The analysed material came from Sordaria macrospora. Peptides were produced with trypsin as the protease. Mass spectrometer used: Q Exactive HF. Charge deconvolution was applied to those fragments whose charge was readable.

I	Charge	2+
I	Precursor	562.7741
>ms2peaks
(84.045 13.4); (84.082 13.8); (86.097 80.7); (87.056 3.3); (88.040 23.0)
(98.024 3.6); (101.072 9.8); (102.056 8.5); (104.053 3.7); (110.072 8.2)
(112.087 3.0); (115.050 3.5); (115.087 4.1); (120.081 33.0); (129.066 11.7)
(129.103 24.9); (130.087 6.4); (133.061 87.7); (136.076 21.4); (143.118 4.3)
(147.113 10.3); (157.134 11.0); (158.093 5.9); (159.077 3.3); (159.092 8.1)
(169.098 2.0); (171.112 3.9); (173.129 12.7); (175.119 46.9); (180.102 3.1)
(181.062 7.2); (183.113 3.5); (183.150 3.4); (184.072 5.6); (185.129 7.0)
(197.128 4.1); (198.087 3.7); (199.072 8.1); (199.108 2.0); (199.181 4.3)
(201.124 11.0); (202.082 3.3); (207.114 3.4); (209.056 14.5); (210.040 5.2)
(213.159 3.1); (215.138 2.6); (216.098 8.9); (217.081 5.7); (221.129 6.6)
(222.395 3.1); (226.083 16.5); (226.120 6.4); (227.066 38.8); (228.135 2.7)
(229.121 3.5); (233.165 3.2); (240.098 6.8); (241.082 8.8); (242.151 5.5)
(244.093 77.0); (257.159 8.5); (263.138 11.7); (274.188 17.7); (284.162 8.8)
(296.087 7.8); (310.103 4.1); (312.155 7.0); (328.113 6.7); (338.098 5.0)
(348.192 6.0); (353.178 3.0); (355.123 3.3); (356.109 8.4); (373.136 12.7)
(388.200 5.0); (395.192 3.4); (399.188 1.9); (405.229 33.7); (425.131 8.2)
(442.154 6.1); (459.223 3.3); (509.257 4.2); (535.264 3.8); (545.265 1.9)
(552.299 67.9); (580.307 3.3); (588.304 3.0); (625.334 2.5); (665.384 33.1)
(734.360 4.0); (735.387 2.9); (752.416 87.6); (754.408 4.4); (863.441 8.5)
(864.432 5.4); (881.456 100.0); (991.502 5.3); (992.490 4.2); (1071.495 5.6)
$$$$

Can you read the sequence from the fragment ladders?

Taking the precursor at m/z 562.7741 with its charge of 2+, we get a neutral mass of 1123.534 Da.

y-ion series, C-terminus onward, starting at 19.018 (water plus a proton):
y1 175.119: +156.101 = R
y2 274.188: +99.069 = V
y3 405.229: +131.041 = M
y4 552.299: +147.070 = F
y5 665.384: +113.085 = L/I
y6 752.416: +87.032 = S
y7 881.456: +129.040 = E
The whole peptide (MH+) lies 243.08 above the last y ion, matching a gap that could be D + Q, or E + N, or G + W

b series, read from the N-terminus, beginning at a proton (1.007):
b2 244.093: +243.086 = a gap that could be D + Q, or E + N, or G + W
b3 373.136: +129.043 = E

Reading, N- to C-terminus: (243.086 Da)ESLFMVR (unresolved stretches are given as masses). L is written for L/I.

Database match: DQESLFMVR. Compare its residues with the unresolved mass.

243.086 Da is DQ, whose residues add up to 243.086.
Whole peptide: calculated 1123.533 Da, measured 1123.534.

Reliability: confident, 99%
Peaks accounted for: [(84.045, "imm(E-H2O)"), (86.097, "imm(L/I)"), (88.040, "a(1)"), (101.072, "imm(Q)"), (102.056, "imm(E)"), (104.053, "imm(M)"), (112.087, "imm(R-NH3)"), (120.081, "imm(F)"), (158.093, "y(1)-NH3"), (173.129, "internal SL-CO"), (175.119, "y(1)"), (183.113, "internal SL-H2O"), (199.072, "internal ES-H2O"), (201.124, "internal SL"), (216.098, "a(2)"), (217.081, "internal ES"), (226.083, "b(2)-H2O"), (227.066, "b(2)-NH3"), (244.093, "b(2)"), (257.159, "y(2)-NH3"), (274.188, "y(2)"), (348.192, "internal SLF"), (355.123, "b(3)-H2O"), (356.109, "b(3)-NH3"), (373.136, "b(3)"), (388.200, "y(3)-NH3"), (405.229, "y(3)"), (442.154, "b(4)-H2O"), (552.299, "y(4)"), (665.384, "y(5)"), (735.387, "y(6)-NH3"), (752.416, "y(6)"), (863.441, "y(7)-H2O"), (864.432, "y(7)-NH3"), (881.456, "y(7)"), (991.502, "y(8)-H2O"), (992.490, "y(8)-NH3")]